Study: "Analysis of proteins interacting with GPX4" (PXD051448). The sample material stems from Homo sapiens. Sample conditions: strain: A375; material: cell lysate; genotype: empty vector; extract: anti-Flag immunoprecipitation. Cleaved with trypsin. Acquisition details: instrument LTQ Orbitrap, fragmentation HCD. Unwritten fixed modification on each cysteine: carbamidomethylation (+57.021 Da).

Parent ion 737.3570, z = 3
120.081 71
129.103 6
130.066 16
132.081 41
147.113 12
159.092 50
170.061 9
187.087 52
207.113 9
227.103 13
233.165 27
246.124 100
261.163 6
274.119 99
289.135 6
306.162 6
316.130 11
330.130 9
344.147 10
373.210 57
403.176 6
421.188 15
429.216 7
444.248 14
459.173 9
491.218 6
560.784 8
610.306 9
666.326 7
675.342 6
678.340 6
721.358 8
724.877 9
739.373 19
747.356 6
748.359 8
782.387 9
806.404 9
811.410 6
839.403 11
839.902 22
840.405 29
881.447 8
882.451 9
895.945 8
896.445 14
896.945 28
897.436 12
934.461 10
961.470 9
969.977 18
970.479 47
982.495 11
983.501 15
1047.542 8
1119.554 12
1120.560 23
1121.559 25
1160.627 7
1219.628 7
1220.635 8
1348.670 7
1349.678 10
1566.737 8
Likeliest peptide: SWFIDDVEVHTAQTHAPEK (90%)
Mods: none
Chemical formula: C99H144N26O32
Calculated mass: 2209.0440 Da
Precursor error: +2.3 ppm
Matched intensity: 46%
Bond coverage: 8 of 18
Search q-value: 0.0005
Measured neutral mass: 2209.049 Da
Residues whose order the peaks leave open: S1-W2, I4-V9, A12-H15, P17-E18
Fragment matches: a2 at 246.12, b2 at 274.12, immonium F at 120.08, y3 at 373.21, immonium W at 159.09, y2-NH3 2+ at 130.07, b3 at 421.19, y4 at 444.25, PE internal at 227.10, y1 at 147.11, y10 at 1119.55, y9 at 982.50, IDD internal at 344.15, DDV internal at 330.13, DDVE internal at 459.17, y8 at 881.45, FIDD internal at 491.22, b3-H2O at 403.18, y1-H2O at 129.10